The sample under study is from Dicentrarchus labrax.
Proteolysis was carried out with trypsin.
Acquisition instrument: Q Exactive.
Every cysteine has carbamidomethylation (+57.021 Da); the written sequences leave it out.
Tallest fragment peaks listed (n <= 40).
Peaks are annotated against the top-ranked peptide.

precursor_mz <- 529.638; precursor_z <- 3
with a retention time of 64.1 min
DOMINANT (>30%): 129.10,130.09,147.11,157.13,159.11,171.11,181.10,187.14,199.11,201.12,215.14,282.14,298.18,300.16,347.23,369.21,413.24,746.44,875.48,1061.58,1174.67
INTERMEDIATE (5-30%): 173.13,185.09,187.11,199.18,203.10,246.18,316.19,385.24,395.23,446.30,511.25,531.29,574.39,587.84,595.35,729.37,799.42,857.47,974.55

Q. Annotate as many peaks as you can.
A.
mz,ion
147.11,y1 +K
246.18,y2 +V
347.23,y3 +T
446.30,y4 +V
574.39,y5 +K
746.44,y7 +GD
875.48,y8 +E
974.55,y9 +V
1061.58,y10 +S
531.29,y10^2+
1174.67,y11 +I
587.84,y11^2+
199.11,b2 +PT
300.16,b3 +T
413.24,b4 +I
129.10,y1-H2O
130.09,y1-NH3
215.14,y4-NH3^2+
857.47,y8-H2O
181.10,b2-H2O
282.14,b3-H2O
395.23,b4-H2O
595.35,b6-H2O
171.11,a2
385.24,a4
159.11,int(SV-CO)
173.13,int(IS-CO)
185.09,int(TT-H2O)
187.11,int(SV)
201.12,int(IS)
203.10,int(TT)
298.18,int(TTI-H2O)
316.19,int(TTI)

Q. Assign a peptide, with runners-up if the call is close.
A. PTTIISVEGDKVTVK (0.99)

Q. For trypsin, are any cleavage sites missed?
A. Uncut after K11; total 1.

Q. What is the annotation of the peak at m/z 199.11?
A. The peak at m/z 199.11 is the ion b2, which here means the first 2 residues (PT), charge 1+.

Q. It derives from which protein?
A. Cellular retinoic acid-binding protein 1 (A0A8C4EBW9), residues 97 to 111.